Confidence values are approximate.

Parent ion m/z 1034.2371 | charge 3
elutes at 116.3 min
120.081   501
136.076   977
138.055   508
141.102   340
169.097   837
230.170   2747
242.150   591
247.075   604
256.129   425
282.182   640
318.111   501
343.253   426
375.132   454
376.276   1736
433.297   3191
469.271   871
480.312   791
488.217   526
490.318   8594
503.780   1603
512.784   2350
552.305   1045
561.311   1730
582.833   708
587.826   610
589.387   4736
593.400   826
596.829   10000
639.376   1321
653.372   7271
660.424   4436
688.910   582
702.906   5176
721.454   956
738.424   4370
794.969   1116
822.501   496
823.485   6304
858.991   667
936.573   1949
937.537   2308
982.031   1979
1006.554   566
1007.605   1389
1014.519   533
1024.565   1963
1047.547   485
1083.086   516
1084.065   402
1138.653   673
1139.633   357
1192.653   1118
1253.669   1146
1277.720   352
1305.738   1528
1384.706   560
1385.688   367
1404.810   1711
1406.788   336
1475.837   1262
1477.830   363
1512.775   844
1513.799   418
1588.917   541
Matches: {"(tmt)-LHLQTDSPALVALGAMDMALYAVGGK(tmt)": "99%"}
Modifications: a TMT 6/10/11-plex tag on the N-terminus and a TMT 6/10/11-plex tag on K26
Chemical formula: C133[13C]8H232N32[15N]2O39S2
Calculated monoisotopic mass: 3099.6866 Da
Mass error: +0.9 ppm
Intensity explained: 93%
Bonds covered: 24 of 25
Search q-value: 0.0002
Residues whose order the peaks leave open: G14-A15
Peak annotations:
120.081   501 unknown
136.076   977 Y immonium
138.055   508 unknown
141.102   340 int. PA-CO
169.097   837 int. PA
230.170   2747 intact tag
242.150   591 int. LQ
247.075   604 int. MD
256.129   425 int. SPA
282.182   640 int. PAL
318.111   501 int. AMD
343.253   426 b1
375.132   454 int. GAMD
376.276   1736 y1
433.297   3191 y2
469.271   871 b6++
480.312   791 b2
488.217   526 unknown
490.318   8594 y3
503.780   1603 b7-H2O++
512.784   2350 b7++
552.305   1045 b8-H2O++
561.311   1730 b8++
582.833   708 unknown
587.826   610 b9-H2O++
589.387   4736 y4
593.400   826 b3
596.829   10000 b9++
639.376   1321 unknown
653.372   7271 b10++
660.424   4436 y5
688.910   582 unknown
702.906   5176 b11++
721.454   956 b4
738.424   4370 b12++
794.969   1116 b13++
822.501   496 b5
823.485   6304 y6
858.991   667 b15++
936.573   1949 y7
937.537   2308 b6
982.031   1979 b17++
1006.554   566 b7-H2O
1007.605   1389 y8
1014.519   533 unknown
1024.565   1963 b7
1047.547   485 b18++
1083.086   516 unknown
1084.065   402 unknown
1138.653   673 y9
1139.633   357 unknown
1192.653   1118 b9
1253.669   1146 y10
1277.720   352 unknown
1305.738   1528 b10
1384.706   560 y11
1385.688   367 unknown
1404.810   1711 b11
1406.788   336 unknown
1475.837   1262 b12
1477.830   363 unknown
1512.775   844 y13
1513.799   418 unknown
1588.917   541 b13

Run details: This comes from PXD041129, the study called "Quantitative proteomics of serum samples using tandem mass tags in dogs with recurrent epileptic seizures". Species sampled: Canis lupus. Sample conditions: material: serum. The digestion used trypsin. The measurements were made on Q Exactive.